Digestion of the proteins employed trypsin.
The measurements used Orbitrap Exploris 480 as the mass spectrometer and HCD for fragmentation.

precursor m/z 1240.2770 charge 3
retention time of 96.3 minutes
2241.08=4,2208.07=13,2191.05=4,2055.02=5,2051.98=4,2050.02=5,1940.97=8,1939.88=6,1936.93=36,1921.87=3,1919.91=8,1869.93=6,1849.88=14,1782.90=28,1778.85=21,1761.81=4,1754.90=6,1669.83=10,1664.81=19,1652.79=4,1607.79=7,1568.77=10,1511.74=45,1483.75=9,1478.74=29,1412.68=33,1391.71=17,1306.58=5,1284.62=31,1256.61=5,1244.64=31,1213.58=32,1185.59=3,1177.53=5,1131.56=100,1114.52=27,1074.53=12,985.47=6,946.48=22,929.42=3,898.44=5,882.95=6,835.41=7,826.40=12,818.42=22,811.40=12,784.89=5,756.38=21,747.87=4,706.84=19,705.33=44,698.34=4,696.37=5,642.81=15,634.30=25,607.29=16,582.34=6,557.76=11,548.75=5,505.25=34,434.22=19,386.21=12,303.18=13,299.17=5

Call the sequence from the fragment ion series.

The precursor is at m/z 1240.2770, its charge is 3+, and its neutral mass is 3717.809 Da.

y ladder, read from the C-terminal end, beginning with water plus a proton (19.018):
y2 303.18: +284.16 = a gap that fits Q + R (order open)
y3 434.22: +131.04 = M
y4 505.25: +71.03 = A
y5 634.30: +129.05 = E
y6 705.33: +71.03 = A
y7 818.42: +113.09 = L/I
y8 946.48: +128.06 = Q
y9 1074.53: +128.05 = Q
y10 1131.56: +57.03 = G
y11 1244.64: +113.08 = L/I
y12 1391.71: +147.07 = F
y13 1478.74: +87.03 = S
y14 1607.79: +129.05 = E
y15 1664.81: +57.02 = G
y16 1778.85: +114.04 = N
y17 1849.88: +71.03 = A
y18 1936.93: +87.05 = S
y19 2050.02: +113.09 = L/I
y21 2208.07: +158.05 = a gap that fits A + S, or G + T (order open)
Subtract the last y ion from the whole peptide (MH+): 1510.75 = residues left unassigned

b series from the N-terminal end, starting value H+ (1.007):
b 386.21: +385.20 = residues left unassigned
b 582.34: +196.13 = a gap that fits P + V (order open)
b 696.37: +114.03 = N
b 811.40: +115.03 = D
b 898.44: +87.04 = S
b 985.47: +87.03 = S
b 1114.52: +129.05 = E
b 1213.58: +99.06 = V
b 1284.62: +71.04 = A
b 1412.68: +128.06 = Q
b 1511.74: +99.06 = V
b 1568.77: +57.03 = G
b 1669.83: +101.06 = T
b 1782.90: +113.07 = L/I
b 1869.93: +87.03 = S
b 1940.97: +71.04 = A
b 2055.02: +114.05 = N
b 2241.08: +186.06 = a gap that fits W, or A + D, or E + G (order open)

Partial sequence: [385.20][196.13]NDSSEVAQVGTLSANGESFLGQQLAEAM[284.16]. Leu and Ile weigh the same, so both are written L.

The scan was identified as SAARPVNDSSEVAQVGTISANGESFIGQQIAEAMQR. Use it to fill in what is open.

385.20: SAAR, 385.207 by calculation
196.13: PV, 196.121 by calculation
284.16: QR, 284.160 by calculation
Total: 3717.802 Da calculated, 3717.809 Da from the precursor.

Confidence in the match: 0.99
Peak assignments:
299.17 internal VAQ
303.18 y2
386.21 b4
434.22 y3
505.25 y4
548.75 b11-H2O++
557.76 b11++
582.34 b6
607.29 b12++
634.30 y5
642.81 b13++
696.37 b7
705.33 y6
706.84 b14++
747.87 b15-NH3++
756.38 b15++
784.89 b16++
811.40 b8
818.42 y7
826.40 b17-H2O++
835.41 b17++
882.95 b18-H2O++
898.44 b9
946.48 y8
985.47 b10
1074.53 y9
1114.52 b11
1131.56 y10
1185.59 a12
1213.58 b12
1244.64 y11
1284.62 b13
1391.71 y12
1412.68 b14
1478.74 y13
1483.75 a15
1511.74 b15
1568.77 b16
1607.79 y14
1652.79 b17-NH3
1664.81 y15
1669.83 b17
1754.90 a18
1761.81 y16-NH3
1778.85 y16
1782.90 b18
1849.88 y17
1869.93 b19
1936.93 y18
1940.97 b20
2050.02 y19
2055.02 b21
2191.05 y21-NH3
2208.07 y21
2241.08 b23